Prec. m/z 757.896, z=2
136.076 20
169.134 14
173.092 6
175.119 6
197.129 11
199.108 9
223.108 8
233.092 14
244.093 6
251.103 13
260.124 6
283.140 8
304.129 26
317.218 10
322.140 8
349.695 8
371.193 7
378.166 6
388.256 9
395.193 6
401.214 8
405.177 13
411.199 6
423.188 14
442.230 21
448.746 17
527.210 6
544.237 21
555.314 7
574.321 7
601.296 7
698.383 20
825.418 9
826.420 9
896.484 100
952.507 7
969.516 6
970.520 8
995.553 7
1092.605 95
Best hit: YSATPVPTPSLPER, 99%
Elemental formula: C68H107N17O22; Matched intensity: 73%; Cleavages seen: 8 of 13; Protein match: Small ribosomal subunit protein mS35 (MRPS35, P82673); Neutral mass: 1513.777 Da; Residues the ladder does not order: Y1-S2, P7-T8, P9-L11, P12-E13
Fragment annotation: 136.08 [Imm-Y], 169.13 [internal-PV-CO], 173.09 [internal-AT], 175.12 [y1], 197.13 [internal-PV], 199.11 [internal-TP], 223.11 [a2], 233.09 [b2-H2O], 251.10 [b2], 260.12 [internal-SAT], 304.13 [b3-H2O], 322.14 [b3], 395.19 [a4], 401.21 [y3], 405.18 [b4-H2O], 423.19 [b4], 448.75 [y8++], 601.30 [b6-H2O], 698.38 [y6], 896.48 [y8], 995.55 [y9], 1092.61 [y10]

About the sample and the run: Material from Homo sapiens was analysed. Recorded for this sample: material: kidney tissue; method: LC-MS/MS, Q Exactive HF. Fragmentation used: HCD.